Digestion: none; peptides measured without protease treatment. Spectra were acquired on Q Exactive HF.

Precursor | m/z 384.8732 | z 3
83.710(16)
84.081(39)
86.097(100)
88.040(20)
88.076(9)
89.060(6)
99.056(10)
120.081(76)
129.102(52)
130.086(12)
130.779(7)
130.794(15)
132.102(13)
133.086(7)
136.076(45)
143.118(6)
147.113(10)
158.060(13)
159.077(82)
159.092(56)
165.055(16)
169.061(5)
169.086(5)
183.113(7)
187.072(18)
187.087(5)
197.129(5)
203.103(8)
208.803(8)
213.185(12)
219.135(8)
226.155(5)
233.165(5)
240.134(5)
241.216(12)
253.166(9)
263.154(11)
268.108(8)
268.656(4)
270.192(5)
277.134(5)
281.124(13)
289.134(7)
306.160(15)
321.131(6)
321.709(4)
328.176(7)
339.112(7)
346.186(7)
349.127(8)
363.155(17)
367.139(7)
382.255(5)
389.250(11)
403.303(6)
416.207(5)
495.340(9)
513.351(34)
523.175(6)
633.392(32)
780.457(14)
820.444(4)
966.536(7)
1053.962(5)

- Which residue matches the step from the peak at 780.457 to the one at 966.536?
  The gap comes to 186.079. The residue that fits is tryptophan (W), residue mass 186.079.

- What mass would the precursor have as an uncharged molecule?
  Mass (neutral) 1151.598 Da, computed as (m/z − 1.00728) × 3.

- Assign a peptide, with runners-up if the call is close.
  1) DAWFTEKKK, 99%

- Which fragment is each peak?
  84.081 immonium K-NH3 | 88.040 a1 | 120.081 immonium F | 129.102 y1-H2O | 130.086 y1-NH3 | 147.113 y1 | 159.077 a2 | 159.092 immonium W | 169.061 b2-H2O | 187.072 b2 | 403.303 y3 | 633.392 y5 | 780.457 y6 | 966.536 y7

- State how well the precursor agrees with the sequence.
  The computed m/z is 384.8731; the error is therefore +0.2 ppm.